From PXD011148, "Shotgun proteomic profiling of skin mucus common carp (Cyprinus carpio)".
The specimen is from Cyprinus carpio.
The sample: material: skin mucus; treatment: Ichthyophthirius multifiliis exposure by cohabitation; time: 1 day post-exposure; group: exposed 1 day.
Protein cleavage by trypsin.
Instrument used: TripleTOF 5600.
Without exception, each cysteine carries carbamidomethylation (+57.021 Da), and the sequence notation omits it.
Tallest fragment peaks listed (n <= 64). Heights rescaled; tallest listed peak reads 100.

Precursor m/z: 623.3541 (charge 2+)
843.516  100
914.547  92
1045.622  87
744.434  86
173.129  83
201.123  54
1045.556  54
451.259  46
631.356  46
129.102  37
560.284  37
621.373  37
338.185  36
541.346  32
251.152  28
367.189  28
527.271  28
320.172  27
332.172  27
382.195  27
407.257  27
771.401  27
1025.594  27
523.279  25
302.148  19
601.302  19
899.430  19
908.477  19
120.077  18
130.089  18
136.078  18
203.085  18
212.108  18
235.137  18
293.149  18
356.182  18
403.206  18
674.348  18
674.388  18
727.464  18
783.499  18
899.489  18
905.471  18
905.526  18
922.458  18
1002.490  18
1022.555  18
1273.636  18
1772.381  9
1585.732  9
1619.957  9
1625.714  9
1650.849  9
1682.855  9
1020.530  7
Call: TVMAVLSHLFK (0.99)
PTMs: none
Elemental formula: C58H96N14O14S
Monoisotopic mass: 1244.6951 Da
Mass error: -1.2 ppm
Explained intensity: 39%
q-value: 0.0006
Observed mass: 1244.694 Da
Residues the ladder does not order: T1-V2, S7-H8, L9-K11
Peak assignments: 843.52 y7 | 914.55 y8 | 744.43 y6 | 173.13 a2 | 201.12 b2 | 631.36 y5 | 129.10 y1-18 | 338.19 int(LSH) | 320.17 int(LSH-18) | 407.26 y3 | 130.09 y1-17 | 403.21 b4